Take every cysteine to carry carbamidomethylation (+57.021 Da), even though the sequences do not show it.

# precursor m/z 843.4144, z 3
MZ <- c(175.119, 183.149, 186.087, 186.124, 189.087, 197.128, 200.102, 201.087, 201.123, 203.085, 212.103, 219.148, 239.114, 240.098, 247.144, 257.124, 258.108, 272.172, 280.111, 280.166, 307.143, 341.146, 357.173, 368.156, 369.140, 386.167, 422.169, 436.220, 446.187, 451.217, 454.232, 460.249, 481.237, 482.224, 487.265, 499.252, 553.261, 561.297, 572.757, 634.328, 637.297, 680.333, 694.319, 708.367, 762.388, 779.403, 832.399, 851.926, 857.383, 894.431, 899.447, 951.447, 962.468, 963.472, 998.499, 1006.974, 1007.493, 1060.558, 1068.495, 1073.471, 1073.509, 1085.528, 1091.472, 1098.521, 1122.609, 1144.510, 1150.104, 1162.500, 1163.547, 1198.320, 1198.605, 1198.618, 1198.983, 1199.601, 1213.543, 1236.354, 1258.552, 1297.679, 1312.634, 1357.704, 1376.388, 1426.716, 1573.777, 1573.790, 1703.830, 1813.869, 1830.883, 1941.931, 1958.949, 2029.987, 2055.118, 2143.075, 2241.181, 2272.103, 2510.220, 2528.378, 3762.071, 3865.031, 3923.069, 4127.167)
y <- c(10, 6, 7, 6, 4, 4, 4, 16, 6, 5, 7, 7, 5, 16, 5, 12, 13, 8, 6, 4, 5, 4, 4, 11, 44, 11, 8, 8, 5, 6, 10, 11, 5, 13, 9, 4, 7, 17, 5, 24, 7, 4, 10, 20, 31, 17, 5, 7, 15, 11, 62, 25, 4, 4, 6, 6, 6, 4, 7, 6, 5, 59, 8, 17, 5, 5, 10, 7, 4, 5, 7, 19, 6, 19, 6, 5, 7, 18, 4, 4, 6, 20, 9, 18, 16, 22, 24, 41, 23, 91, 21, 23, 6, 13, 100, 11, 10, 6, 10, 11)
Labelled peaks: [(175.119, "y1"), (272.172, "y2"), (487.265, "y5"), (634.328, "y6"), (762.388, "y7"), (899.447, "y8"), (1085.528, "y9"), (1198.605, "y10"), (1297.679, "y11"), (1426.716, "y12"), (1573.790, "y13"), (851.926, "y14++"), (1830.883, "y15"), (1958.949, "y16"), (2029.987, "y17"), (2143.075, "y18"), (2272.103, "y19"), (186.087, "b2"), (257.124, "b3"), (386.167, "b4"), (499.252, "b5"), (1068.495, "y9-NH3"), (1813.869, "y15-NH3"), (1941.931, "y16-NH3"), (1006.974, "y17-NH3++"), (239.114, "b3-H2O"), (240.098, "b3-NH3"), (368.156, "b4-H2O"), (369.140, "b4-NH3"), (481.237, "b5-H2O"), (482.224, "b5-NH3"), (553.261, "b6-NH3"), (680.333, "b7-H2O"), (1213.543, "b11-H2O"), (200.102, "int AQ"), (201.087, "int AE"), (258.108, "int QE")]
Possible sequences:
  QGAEIAQQEFEVLWHQFGGTPR (very high, 99%)
Matched intensity: 53%
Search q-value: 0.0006
Protein match: Uncharacterized protein (NEMVEDRAFT_v1g171362, A7SJR5)
Position in protein: 1196-1217
Measured neutral mass: 2527.221 Da

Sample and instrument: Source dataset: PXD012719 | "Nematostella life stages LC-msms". In terms of species, the sample is from Nematostella vectensis. Digested with trypsin. Run on Q Exactive. Fragment m/z values are singly charged equivalents where a charge could be assigned, and as recorded otherwise.